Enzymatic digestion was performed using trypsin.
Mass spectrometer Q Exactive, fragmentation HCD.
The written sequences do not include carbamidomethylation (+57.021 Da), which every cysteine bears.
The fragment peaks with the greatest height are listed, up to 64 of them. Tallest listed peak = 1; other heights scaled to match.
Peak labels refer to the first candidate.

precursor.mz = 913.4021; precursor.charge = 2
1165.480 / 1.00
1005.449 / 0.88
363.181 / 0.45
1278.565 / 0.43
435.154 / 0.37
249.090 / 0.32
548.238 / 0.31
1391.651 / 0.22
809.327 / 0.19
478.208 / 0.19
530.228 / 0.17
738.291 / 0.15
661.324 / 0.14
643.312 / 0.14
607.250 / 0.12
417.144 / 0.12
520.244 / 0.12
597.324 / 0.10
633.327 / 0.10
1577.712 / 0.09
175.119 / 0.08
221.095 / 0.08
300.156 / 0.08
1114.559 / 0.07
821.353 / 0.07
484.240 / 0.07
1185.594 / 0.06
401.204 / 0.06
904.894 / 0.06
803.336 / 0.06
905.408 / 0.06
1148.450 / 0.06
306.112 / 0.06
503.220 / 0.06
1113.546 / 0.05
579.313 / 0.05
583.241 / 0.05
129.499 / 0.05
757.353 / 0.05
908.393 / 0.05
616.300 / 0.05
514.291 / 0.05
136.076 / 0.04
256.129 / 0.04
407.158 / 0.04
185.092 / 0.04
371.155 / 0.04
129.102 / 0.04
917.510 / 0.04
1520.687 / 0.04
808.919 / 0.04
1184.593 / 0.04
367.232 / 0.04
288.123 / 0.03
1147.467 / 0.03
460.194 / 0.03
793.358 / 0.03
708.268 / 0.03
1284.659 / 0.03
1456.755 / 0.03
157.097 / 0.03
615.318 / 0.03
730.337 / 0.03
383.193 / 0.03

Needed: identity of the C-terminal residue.
Arginine, written R.

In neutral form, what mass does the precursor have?
Mass (neutral) 1824.790 Da, computed as (m/z − 1.00728) × 2.

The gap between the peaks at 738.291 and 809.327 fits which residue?
The distance between the peaks is 71.036, which fits the residue mass of alanine (A), 71.037.

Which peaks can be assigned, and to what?
y1 (175.12); y3 (363.18); y4 (478.21); y5 (607.25); y6 (738.29); y7 (809.33); y8 (908.39); y9 (1005.45); y10 (1165.48); y10(2+) (583.24); y11 (1278.57); y12 (1391.65); y13 (1520.69); y14 (1577.71); b2 (249.09); b3 (306.11); b4 (435.15); b5 (548.24); b6 (661.32); b7 (821.35); y4-H2O (460.19); y10-H2O (1147.47); y10-NH3 (1148.45); b2-CH4SO (185.09); b4-CH4SO (371.16); b4-H2O (417.14); b5-CH4SO (484.24); b5-H2O (530.23); b6-CH4SO (597.32); b6-H2O (643.31); b7-CH4SO (757.35); b7-H2O (803.34); a2 (221.10); a4 (407.16); a5 (520.24); a6 (633.33); a7 (793.36); precursor-NH3(2+) (904.89); internal GEL (300.16); internal TGEL (401.20)

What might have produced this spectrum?
M(+15.99)TGELICPVAMEN(+0.98)GMR (confident, 99%)

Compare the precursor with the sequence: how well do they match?
Error in ppm: +1.0 (calculated m/z 913.4012).

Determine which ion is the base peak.
For m/z 1165.480, the assignment is y10: the last 10 residues (CPVAMENGMR), charge 1+.